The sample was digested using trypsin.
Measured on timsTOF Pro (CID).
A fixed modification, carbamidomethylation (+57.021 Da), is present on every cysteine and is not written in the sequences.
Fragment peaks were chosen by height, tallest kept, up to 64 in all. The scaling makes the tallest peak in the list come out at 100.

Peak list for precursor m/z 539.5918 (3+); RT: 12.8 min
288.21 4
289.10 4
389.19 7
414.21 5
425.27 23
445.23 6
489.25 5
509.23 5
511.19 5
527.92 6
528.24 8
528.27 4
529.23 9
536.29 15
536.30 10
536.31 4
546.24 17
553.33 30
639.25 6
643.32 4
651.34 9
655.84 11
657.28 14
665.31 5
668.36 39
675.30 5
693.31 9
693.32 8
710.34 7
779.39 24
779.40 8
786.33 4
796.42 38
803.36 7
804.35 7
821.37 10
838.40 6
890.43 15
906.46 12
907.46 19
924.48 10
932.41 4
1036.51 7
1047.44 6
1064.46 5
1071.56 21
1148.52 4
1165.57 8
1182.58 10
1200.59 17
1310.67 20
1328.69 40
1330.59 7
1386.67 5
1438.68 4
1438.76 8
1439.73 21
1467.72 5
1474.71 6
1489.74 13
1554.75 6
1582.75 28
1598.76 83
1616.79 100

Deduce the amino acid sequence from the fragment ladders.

The precursor, m/z 539.5918 with charge state 3+, has neutral mass 1615.754 Da.

From a start of water plus a proton (19.018), the y ions read from the C-terminal end:
y2 288.21: +269.19 = tentatively L/I + R, order unknown
y3 425.27: +137.06 = H
y4 553.33: +128.06 = Q
y5 668.36: +115.03 = D
y6 796.42: +128.06 = Q
y7 924.48: +128.06 = Q
y8 1071.56: +147.08 = F
y9 1200.59: +129.03 = E
y10 1328.69: +128.10 = K
Step from the final y ion to the whole peptide (MH+): 288.07 = tentatively C(+57.02) + Q, order unknown

b series, N-terminal residue first, counted from a proton (1.007):
b2 289.10: +288.09 = tentatively C(+57.02) + Q, order unknown
b4 546.24: +257.14 = tentatively E + K, or R + T, order unknown
b5 693.31: +147.07 = F
b6 821.37: +128.06 = Q
b8 1064.46: +243.09 = tentatively D + Q, or E + N, or G + W, order unknown

That gives <gap 288.09>KEFQQDQH<gap 269.19>; these steps do not settle the rest.

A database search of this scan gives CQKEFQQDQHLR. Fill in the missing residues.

C[+57.0215]Q accounts for the 288.09 gap (calc. 288.089).
LR accounts for the 269.19 gap (calc. 269.185).
Its calculated mass is 1615.753 Da, and the precursor gives 1615.754.

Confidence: high
Labelled peaks: 1616.79 precursor, 1328.69 y10, 668.36 y5, 796.42 y6, 553.33 y4, 779.39 y6-NH3, 425.27 y3, 1439.73 y11-NH3, 1071.56 y8, 1310.67 y10-H2O, 907.46 y7-NH3, 1200.59 y9, 546.24 b4, 906.46 y7-H2O, 655.84 y10-H2O²⁺, 924.48 y7, 821.37 b6, 1182.58 y9-H2O, 536.30 y4-NH3, 693.31 b5, 804.35 b6-NH3, 803.36 b6-H2O, 1047.44 b8-NH3, 675.30 b5-H2O, 1064.46 b8, 288.21 y2, 289.10 b2, 932.41 b7-NH3